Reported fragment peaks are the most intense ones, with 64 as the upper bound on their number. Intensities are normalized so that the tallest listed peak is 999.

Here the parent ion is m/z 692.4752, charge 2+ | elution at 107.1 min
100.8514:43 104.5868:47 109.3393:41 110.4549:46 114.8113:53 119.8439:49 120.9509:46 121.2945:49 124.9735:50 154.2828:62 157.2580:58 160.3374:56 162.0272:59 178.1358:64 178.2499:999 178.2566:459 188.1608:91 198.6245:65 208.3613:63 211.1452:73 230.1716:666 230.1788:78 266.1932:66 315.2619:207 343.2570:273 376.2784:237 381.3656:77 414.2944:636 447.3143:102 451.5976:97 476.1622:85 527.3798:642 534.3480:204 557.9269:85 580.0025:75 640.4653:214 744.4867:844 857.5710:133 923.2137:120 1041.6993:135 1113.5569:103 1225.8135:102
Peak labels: 744.49 y5; 230.17 whole tag; 527.38 b3; 414.29 b2; 343.26 b1; 376.28 y1; 640.47 b4; 315.26 a1; 534.35 y3; 1041.70 y8; 857.57 y6; 447.31 y2; 211.15 internal-LP
Peptide: [+229.1629]-LAILPISAK[+229.1629] - very high, 99%
Molecular formula: C60[13C]8H120N12[15N]2O15 | Monoisotopic mass: 1382.9267 Da | Mass error: +6.6 ppm | From protein: GTPase Era (era, B8FUL0) | Position in protein: 152-160 | Termini: one end was not made by the enzyme

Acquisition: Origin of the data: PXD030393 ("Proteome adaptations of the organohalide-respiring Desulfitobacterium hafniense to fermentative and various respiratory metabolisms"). This one is from Desulfitobacterium hafniense DCB-2. The proteins underwent trypsin digestion. Instrument: Orbitrap Fusion Lumos (fragmentation by HCD).